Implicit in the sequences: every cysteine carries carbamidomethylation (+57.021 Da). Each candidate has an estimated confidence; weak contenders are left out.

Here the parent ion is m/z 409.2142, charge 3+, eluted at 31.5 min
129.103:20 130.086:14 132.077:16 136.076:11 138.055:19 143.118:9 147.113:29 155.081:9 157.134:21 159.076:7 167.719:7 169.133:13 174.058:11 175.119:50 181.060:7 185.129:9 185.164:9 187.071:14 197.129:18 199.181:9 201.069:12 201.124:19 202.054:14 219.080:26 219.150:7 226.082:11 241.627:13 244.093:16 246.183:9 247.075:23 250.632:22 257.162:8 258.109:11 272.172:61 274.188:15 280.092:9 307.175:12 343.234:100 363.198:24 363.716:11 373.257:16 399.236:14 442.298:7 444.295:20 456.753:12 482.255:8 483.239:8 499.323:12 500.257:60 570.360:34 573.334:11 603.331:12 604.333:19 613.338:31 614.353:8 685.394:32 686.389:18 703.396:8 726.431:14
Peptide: NQADALIHSTR
Probability: 99%
Next best: n/a
Formula: C50H84N18O18; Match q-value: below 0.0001; Organism: Cupriavidus metallidurans; Observed mass: 1224.621 Da; Order taken from the database: N1-A3, S9-T10
Explained peaks: 175.12 y1 | 226.08 b2-NH3 | 241.63 y4-H2O++ | 250.63 y4++ | 258.11 int(ADA) | 307.18 y5++ | 363.20 y3 | 363.72 y6++ | 399.24 y7++ | 456.75 y8++ | 500.26 y4 | 613.34 y5 | 726.43 y6

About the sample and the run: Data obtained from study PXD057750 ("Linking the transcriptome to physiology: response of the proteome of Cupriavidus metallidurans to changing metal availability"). The biological material was derived from Cupriavidus metallidurans CH34. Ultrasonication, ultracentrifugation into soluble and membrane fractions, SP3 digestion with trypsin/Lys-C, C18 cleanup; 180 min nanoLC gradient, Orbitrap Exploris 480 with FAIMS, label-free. The protein sample was treated with trypsin for digestion. MS2 spectra: HCD, acquired on Orbitrap Exploris 480.